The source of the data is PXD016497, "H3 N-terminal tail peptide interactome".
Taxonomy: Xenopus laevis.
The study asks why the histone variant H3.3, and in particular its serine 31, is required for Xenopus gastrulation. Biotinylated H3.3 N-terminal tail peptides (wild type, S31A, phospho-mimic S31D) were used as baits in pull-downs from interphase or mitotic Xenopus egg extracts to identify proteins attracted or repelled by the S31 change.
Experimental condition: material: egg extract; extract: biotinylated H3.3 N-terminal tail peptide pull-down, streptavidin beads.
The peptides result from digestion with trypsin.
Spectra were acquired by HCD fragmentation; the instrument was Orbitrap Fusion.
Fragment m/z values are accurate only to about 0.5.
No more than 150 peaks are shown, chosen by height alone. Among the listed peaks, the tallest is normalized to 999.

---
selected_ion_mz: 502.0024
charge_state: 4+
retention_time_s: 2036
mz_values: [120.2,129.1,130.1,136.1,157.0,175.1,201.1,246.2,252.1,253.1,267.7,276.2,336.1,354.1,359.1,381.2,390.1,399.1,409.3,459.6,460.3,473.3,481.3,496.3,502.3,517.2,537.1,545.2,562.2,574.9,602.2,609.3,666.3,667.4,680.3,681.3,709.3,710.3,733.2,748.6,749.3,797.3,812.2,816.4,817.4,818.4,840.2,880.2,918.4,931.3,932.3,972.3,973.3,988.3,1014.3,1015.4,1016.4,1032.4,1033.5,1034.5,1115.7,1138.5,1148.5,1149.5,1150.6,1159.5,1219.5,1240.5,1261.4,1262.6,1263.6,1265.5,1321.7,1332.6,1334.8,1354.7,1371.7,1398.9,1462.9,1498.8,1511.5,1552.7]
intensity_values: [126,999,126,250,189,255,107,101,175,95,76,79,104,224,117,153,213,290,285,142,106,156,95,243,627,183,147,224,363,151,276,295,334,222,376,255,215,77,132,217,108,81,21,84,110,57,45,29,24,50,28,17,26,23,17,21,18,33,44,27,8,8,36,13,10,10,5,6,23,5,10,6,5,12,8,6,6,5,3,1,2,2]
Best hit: GVTDHYALDDTHALHLAR [99%]
Elemental formula: C87H133N27O28; Calculated monoisotopic mass: 2003.9813 Da; Precursor mass error: -0.4 ppm; Share of listed intensity explained: 43%; Cleavages seen: 13 of 17; Observed mass: 2003.980 Da; Order not shown by the fragments: G1-V2, T3-D4, Y6-L8
Fragment annotation: {"129.1": "a2", "136.1": "imm. Y", "157.0": "b2", "175.1": "y1", "246.2": "y2", "359.1": "y3", "409.3": "y7 2+", "496.3": "y4", "517.2": "y9 2+", "545.2": "y14 3+", "574.9": "y10 2+", "609.3": "y5", "680.3": "y6", "748.6": "y13 2+", "817.4": "y7", "818.4": "y7 isotope", "880.2": "b16 2+", "918.4": "y8", "1033.5": "y9", "1034.5": "y9 isotope", "1148.5": "y10", "1149.5": "y10 isotope"}